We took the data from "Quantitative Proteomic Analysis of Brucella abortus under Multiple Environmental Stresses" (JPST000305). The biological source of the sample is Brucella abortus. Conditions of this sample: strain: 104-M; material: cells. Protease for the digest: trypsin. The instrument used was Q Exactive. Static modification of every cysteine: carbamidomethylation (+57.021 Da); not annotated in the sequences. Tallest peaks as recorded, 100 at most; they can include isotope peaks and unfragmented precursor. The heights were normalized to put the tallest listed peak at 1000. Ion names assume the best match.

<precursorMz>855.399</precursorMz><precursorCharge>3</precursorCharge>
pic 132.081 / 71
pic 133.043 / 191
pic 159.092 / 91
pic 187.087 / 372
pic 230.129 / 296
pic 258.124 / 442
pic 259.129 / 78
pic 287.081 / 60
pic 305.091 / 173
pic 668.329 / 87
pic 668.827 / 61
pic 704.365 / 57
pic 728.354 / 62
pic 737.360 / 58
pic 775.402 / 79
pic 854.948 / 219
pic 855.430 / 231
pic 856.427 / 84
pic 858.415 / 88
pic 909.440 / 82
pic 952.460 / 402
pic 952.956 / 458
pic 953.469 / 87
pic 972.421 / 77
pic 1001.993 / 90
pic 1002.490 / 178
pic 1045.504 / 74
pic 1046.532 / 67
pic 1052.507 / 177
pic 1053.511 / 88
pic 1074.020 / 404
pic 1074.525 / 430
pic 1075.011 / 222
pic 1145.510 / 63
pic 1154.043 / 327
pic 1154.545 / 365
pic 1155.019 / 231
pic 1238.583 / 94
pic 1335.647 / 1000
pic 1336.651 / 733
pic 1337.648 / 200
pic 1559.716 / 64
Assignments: y7+ = 704.365, y8+ = 775.402, y11+ = 1052.507, y12+ = 1238.583, y13+ = 1335.647, y13++ = 668.329, y15+ = 1559.716, y17++ = 858.415, y19++ = 952.460, y20++ = 1001.993, y21++ = 1045.504, y22++ = 1074.020, y23++ = 1154.043, b2+ = 258.124, y14-NH3++ = 728.354, y23-NH3++ = 1145.510, a2+ = 230.129, int CGS-H2O = 287.081, int CGS = 305.091, C(cam) immonium = 133.043, W immonium = 159.092, b2+ iso1 = 259.129, y13++ iso1 = 668.827, y19++ iso1 = 952.956, y20++ iso1 = 1002.490, y11+ iso1 = 1053.511, y22++ iso1 = 1074.525, y23++ iso1 = 1154.545, y13+ iso1 = 1336.651, y13+ iso2 = 1337.648
Candidate: AWCGSVSTGVSHPWGGYASGSLQGR (confidence 99%)
Molecular formula: C111H162N34O35S
Theoretical neutral mass: 2563.1663 Da
Matched intensity: 79%
Cleavages seen: 12 of 24
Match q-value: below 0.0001
Protein match: Heme transporter BhuA (BruAb1_1345, Q57CF7)
Protein's organism: Brucella abortus